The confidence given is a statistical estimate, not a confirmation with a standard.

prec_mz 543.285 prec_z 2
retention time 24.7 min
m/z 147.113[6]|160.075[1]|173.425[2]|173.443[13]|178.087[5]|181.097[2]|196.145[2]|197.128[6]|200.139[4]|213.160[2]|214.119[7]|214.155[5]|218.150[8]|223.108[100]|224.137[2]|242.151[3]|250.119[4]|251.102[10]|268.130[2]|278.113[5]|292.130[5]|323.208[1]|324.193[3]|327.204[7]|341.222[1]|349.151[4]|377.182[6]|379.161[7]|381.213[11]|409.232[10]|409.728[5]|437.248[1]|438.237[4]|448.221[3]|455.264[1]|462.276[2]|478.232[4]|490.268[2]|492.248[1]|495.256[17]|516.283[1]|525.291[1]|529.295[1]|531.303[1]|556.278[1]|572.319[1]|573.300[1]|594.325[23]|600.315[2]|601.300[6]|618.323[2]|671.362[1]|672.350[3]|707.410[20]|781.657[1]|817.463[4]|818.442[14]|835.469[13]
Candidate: SYQIVNYAK
Conf.: 0.99
Elemental formula: C50H76N12O15
Backbone bonds with an ion: 7 of 8
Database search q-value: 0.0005
Source protein: Transcriptional regulator, RpiR family (CD630_20480, Q188B6)
Organism: Clostridioides difficile
Ion assignments:
223.108,a2
594.325,y5
707.410,y6
495.256,y4
818.442,y7-NH3
835.469,y7
381.213,y3
251.102,b2
218.150,y2
214.119,int. VN
327.204,int. IVN
379.161,b3
377.182,int. VNY
147.113,y1
409.728,y7-NH3++
292.130,int. YQ
214.155,int. QI-CO
278.113,int. NY
478.232,y4-NH3
200.139,y2-H2O
250.119,int. NY-CO
349.151,int. NYA
448.221,int. VNYA
242.151,int. QI
490.268,int. IVNY
213.160,int. IV
573.300,b5-H2O
492.248,b4
455.264,int. QIVN

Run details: Sample: Clostridioides difficile 630. Conditions of this sample: strain: 630; material: cell lysate; extract: RNA-bait pull-down eluate (streptavidin beads). Digested with trypsin. Acquisition details: instrument Orbitrap Fusion, fragmentation HCD.